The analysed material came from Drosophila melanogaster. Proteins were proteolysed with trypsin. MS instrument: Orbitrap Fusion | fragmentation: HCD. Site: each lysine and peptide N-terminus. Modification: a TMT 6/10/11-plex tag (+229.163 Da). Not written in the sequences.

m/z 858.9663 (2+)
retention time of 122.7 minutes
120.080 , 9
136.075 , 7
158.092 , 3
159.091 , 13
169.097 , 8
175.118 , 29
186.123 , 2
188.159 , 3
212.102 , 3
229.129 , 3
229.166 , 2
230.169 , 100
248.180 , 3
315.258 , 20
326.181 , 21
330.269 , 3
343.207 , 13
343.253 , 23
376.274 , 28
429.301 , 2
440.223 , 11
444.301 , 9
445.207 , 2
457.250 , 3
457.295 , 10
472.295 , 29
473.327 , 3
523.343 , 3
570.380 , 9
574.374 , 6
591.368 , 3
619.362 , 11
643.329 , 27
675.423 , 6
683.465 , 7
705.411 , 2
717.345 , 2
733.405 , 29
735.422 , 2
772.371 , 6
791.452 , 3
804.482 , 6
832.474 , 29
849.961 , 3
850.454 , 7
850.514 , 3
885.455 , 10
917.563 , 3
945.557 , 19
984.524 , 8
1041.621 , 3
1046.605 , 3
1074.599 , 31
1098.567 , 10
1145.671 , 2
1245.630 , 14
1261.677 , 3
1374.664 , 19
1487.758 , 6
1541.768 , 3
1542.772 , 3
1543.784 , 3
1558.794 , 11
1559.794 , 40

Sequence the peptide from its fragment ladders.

The neutral mass calculated from the precursor m/z 858.9663 and charge 2+ is 1715.918 Da.

The y series is read from the C-terminus and starts from water plus a proton (19.018):
y1 175.118: +156.100 = R
y3 343.207: +168.089 = possibly A + P
y4 457.250: +114.043 = N
y5 643.329: +186.079 = W
y6 772.371: +129.042 = E
y7 885.455: +113.084 = L/I
y8 984.524: +99.069 = V
y9 1098.567: +114.043 = N
y10 1245.630: +147.063 = F
y11 1374.664: +129.034 = E
From the final y ion to the whole peptide (MH+): 342.26 = L/I with the terminal +229.16

The b series goes from the N-terminus, and its starting value is a proton (1.007):
b1 343.253: +342.246 = L/I with the terminal +229.16
b2 472.295: +129.042 = E
b3 619.362: +147.067 = F
b4 733.405: +114.043 = N
b5 832.474: +99.069 = V
b6 945.557: +113.083 = L/I
b7 1074.599: +129.042 = E

What the steps support is LEFNVLEWN[gap 168.089]R; they leave the rest open. I and L are not distinguished.

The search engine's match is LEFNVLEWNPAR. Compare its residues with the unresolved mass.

Gap 168.089 -> PA (168.090)
Whole peptide: calculated 1715.920 Da, measured 1715.918.

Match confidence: 0.99
Annotated peaks: imm. F (120.080), y1-NH3 (158.092), imm. W (159.091), int(PA) (169.097), y1 (175.118), int(NP) (212.102), y2-NH3 (229.129), cleaved tag (230.169), a1 (315.258), y3-NH3 (326.181), y3 (343.207), b1 (343.253), y4-NH3 (440.223), a2 (444.301), y4 (457.250), b2 (472.295), a3 (591.368), b3 (619.362), y5 (643.329), a4 (705.411), b4 (733.405), y6 (772.371), a5 (804.482), b5 (832.474), parent-H2O 2+ (849.961), parent-NH3 2+ (850.454), y7 (885.455), a6 (917.563), b6 (945.557), y8 (984.524), a7 (1046.605), b7 (1074.599), y9 (1098.567), y10 (1245.630), y11 (1374.664)